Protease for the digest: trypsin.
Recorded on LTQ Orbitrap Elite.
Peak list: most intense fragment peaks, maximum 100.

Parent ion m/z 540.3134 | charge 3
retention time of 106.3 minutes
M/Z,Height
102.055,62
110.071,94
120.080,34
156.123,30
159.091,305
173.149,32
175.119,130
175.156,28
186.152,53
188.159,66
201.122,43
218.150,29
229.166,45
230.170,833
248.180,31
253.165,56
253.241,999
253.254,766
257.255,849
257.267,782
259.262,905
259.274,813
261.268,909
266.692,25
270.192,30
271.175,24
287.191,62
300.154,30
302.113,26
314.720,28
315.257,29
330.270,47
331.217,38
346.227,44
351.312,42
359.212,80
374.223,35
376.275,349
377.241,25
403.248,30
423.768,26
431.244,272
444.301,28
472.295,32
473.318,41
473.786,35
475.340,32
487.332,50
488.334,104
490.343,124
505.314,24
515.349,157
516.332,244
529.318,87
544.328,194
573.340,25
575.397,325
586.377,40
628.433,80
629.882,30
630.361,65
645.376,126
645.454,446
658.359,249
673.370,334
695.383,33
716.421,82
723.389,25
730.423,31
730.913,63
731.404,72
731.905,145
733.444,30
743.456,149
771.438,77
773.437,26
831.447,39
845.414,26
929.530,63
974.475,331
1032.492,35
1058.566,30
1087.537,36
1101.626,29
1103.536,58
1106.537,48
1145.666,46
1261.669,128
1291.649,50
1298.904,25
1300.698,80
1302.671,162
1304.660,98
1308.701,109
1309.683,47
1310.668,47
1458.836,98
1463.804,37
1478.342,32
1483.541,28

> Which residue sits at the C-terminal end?
K, lysine.

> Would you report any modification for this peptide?
Yes, it carries a TMT 6/10/11-plex tag on the N-terminus and a TMT 6/10/11-plex tag on K10.

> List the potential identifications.
(tmt)-GSGIEWDLRK(tmt)
Assignment confidence: very strong, 99%

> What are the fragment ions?
376.275: y1 | 266.692: y2²⁺ | 645.454: y3 | 473.786: y5²⁺ | 287.191: b1 | 374.223: b2 | 431.244: b3 | 544.328: b4 | 673.370: b5 | 974.475: b7 | 515.349: y2-NH3 | 628.433: y3-NH3 | 314.720: y3-NH3²⁺ | 743.456: y4-NH3 | 929.530: y5-NH3 | 658.359: y9-NH3²⁺ | 346.227: a2 | 403.248: a3 | 516.332: a4 | 645.376: a5 | 300.154: internal GIE | 102.055: imm E | 159.091: imm W | 230.170: cleaved tag

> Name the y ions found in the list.
y1, y2, y3 and y5.

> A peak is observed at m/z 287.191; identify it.
The annotation at m/z 287.191 is b1, which stands for the first residue (G), charge 1+.